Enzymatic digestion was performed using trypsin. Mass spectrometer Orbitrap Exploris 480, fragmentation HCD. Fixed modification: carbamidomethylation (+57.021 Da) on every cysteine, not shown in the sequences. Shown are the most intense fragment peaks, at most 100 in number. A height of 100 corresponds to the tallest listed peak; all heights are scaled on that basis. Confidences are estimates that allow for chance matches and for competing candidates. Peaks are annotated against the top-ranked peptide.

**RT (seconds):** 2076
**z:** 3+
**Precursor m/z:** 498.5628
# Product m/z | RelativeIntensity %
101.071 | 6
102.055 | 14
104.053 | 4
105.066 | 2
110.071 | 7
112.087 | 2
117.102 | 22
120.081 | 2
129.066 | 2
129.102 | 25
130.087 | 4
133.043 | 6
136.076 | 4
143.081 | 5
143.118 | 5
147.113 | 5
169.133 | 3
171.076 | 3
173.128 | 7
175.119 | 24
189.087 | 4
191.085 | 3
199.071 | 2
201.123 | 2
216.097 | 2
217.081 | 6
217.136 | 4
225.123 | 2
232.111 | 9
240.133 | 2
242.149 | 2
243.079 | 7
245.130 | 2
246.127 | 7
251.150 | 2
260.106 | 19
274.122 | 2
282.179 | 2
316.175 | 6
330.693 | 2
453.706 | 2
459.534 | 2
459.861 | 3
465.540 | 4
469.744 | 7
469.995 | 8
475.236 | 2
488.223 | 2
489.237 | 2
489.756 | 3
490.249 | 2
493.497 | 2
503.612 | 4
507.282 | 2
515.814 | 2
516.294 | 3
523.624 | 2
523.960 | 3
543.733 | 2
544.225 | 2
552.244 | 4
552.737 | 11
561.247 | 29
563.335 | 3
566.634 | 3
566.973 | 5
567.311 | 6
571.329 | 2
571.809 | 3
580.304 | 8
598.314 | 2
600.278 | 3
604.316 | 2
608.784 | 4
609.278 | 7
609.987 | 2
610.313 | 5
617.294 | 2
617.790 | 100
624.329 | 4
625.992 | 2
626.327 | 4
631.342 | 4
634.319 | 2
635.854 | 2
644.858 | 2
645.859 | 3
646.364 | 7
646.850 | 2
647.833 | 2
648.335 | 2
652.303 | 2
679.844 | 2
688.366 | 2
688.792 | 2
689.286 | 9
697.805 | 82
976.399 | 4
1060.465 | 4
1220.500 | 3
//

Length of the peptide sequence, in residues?
11 residues in total.

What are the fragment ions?
175.119: y1
475.236: y3
631.342: y4
316.175: y4++
453.706: y6++
561.247: y8++
617.790: y9++
697.805: y10++
465.540: y10+++
260.106: b2
976.399: y7-NH3
552.244: y8-H2O++
552.737: y8-NH3++
608.784: y9-H2O++
609.278: y9-NH3++
689.286: y10-NH3++
232.111: a2
216.097: int QS
242.149: int LQ
246.127: int CL-CO
274.122: int CL
101.071: imm(Q)
110.071: imm(H)
112.087: imm(R-NH3)
133.043: imm(C(cam))
136.076: imm(Y)

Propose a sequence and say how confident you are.
VCLQSCDRYHR
Est. probability: 99%
Lower-ranked matches: none found